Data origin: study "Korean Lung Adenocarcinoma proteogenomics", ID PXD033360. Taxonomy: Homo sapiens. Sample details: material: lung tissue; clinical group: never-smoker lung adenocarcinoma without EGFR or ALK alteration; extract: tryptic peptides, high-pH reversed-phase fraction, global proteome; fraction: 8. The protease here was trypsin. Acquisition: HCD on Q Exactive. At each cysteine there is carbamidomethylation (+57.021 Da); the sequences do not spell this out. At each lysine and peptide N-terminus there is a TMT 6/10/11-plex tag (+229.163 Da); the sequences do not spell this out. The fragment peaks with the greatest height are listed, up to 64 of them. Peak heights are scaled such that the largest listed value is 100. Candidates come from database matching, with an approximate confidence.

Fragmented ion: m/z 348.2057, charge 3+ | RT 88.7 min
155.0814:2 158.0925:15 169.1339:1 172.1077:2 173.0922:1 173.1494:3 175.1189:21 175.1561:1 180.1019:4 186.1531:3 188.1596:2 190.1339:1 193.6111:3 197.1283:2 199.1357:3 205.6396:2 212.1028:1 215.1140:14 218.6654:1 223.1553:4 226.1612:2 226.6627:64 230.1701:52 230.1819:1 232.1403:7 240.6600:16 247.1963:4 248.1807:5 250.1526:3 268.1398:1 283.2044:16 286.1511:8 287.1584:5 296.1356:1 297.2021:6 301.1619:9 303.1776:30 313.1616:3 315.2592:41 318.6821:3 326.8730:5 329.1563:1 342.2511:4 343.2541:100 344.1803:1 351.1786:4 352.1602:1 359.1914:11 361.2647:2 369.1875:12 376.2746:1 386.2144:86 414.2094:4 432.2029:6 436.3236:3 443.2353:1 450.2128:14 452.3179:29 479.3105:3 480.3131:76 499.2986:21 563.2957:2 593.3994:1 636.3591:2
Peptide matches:
#1 LHIM[Oxidation]AGR | moderate, 75%
#2 IHLM[Oxidation]AGR | very weak, 25%
Mass alone cannot separate the I and L versions.
Neutral mass: 1041.595 Da
Labelled peaks (top candidate):
m/z 158.0925: y(1)-NH3
m/z 175.1189: y(1)
m/z 215.1140: y(2)-NH3
m/z 230.1701: tag ion
m/z 232.1403: y(2)
m/z 240.6600: b(2)++
m/z 286.1511: y(3)-NH3
m/z 297.2021: b(3)++
m/z 303.1776: y(3)
m/z 315.2592: a(1)
m/z 326.8730: p-CH4SO+++
m/z 343.2541: b(1)
m/z 386.2144: y(4)-CH4SO
m/z 432.2029: y(4)-H2O
m/z 450.2128: y(4)
m/z 452.3179: a(2)
m/z 480.3131: b(2)
m/z 499.2986: y(5)-CH4SO
m/z 563.2957: y(5)
m/z 593.3994: b(3)
m/z 636.3591: y(6)-CH4SO